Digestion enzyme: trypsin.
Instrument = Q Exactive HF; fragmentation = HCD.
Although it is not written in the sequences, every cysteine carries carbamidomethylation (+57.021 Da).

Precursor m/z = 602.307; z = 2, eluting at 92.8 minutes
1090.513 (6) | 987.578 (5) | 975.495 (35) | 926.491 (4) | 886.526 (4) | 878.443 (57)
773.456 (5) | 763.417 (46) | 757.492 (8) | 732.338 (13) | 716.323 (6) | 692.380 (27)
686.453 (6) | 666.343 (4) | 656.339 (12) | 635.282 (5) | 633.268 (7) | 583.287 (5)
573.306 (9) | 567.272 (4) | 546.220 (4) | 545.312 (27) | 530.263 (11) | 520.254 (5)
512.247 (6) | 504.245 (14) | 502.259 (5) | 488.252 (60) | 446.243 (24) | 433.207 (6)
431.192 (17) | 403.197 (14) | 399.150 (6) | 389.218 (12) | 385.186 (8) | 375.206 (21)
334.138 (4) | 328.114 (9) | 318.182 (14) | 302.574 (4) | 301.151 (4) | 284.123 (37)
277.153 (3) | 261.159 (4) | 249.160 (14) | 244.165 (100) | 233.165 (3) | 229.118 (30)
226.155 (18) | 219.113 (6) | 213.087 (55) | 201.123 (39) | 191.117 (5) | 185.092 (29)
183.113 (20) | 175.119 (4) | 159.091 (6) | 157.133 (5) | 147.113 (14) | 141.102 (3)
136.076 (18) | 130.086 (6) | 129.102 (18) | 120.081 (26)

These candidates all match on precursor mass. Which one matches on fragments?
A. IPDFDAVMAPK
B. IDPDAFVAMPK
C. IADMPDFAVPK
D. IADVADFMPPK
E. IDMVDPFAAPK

Answer: B
b and y ions matched to peaks: 6 for A, 12 for B, 4 for C, 4 for D and 6 for E.

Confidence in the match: very high
Explained peaks:
120.081  imm F
129.102  y(1)-H2O
130.086  y(1)-NH3
147.113  y(1)
185.092  internal DP-CO
191.117  internal AF-CO
201.123  a(2)
213.087  internal DP
219.113  internal AF
226.155  y(2)-H2O
229.118  b(2)
244.165  y(2)
284.123  internal PDA
318.182  internal AFV
328.114  internal DPD
334.138  internal DAF
375.206  y(3)
389.218  internal AFVA
399.150  internal DPDA
431.192  internal PDAF
433.207  internal DAFV
446.243  y(4)
488.252  y(9)(2+)
530.263  internal PDAFV
545.312  y(5)
692.380  y(6)
763.417  y(7)
878.443  y(8)
975.495  y(9)
1090.513  y(10)